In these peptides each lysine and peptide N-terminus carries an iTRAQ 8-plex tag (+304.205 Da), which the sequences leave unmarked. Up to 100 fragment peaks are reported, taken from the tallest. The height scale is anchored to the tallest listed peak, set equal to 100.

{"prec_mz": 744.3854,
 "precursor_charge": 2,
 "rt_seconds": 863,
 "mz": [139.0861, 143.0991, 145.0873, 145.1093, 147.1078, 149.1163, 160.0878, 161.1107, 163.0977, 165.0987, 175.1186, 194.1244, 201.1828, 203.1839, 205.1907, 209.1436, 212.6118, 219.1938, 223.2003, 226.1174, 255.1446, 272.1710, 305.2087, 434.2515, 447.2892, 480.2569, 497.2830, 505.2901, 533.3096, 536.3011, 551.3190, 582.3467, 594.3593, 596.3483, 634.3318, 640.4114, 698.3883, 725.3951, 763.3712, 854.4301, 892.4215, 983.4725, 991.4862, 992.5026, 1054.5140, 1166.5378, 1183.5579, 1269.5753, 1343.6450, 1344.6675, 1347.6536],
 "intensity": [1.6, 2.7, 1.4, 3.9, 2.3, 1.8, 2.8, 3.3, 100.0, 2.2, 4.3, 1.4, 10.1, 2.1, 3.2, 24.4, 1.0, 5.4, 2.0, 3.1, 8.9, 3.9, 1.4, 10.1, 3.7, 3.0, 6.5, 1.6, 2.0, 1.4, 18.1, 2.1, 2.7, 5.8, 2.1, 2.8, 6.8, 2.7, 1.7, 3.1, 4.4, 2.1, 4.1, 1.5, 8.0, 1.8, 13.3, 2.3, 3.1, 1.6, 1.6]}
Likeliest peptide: EAEEEVPQPR - 99%
Mods: only the fixed ones; Elemental formula: C56[13C]7H102N17[15N]O23; Monoisotopic mass: 1486.7570 Da; Mass error: -0.5 ppm; Matched intensity: 23%; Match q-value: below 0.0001; Source protein: Coronin (A0A3Q1ESE5); Measured neutral mass: 1486.756 Da; Residues the ladder does not order: P7-Q8
Interpreted peaks:
y1: 175.1186
y2-17: 255.1446
y2: 272.1710
whole tag: 305.2087
b1: 434.2515
y4-17: 480.2569
y4: 497.2830
b2: 505.2901
y5: 596.3483
b3: 634.3318
y6: 725.3951
b4: 763.3712
y7: 854.4301
b5: 892.4215
y8: 983.4725
b6: 991.4862
y9: 1054.5140

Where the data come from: In terms of species, the sample is from Acanthochromis polyacanthus. Experimental condition: material: whole brain; time: juvenile, 5 weeks old; extract: protein, tryptic peptides, SCX fractionated; mixed channels: control and elevated CO2 (short-term, long-term, inter-generational) for sensitive and tolerant parental phenotypes. Enzymatic digestion was performed using trypsin. Measured on Q Exactive HF.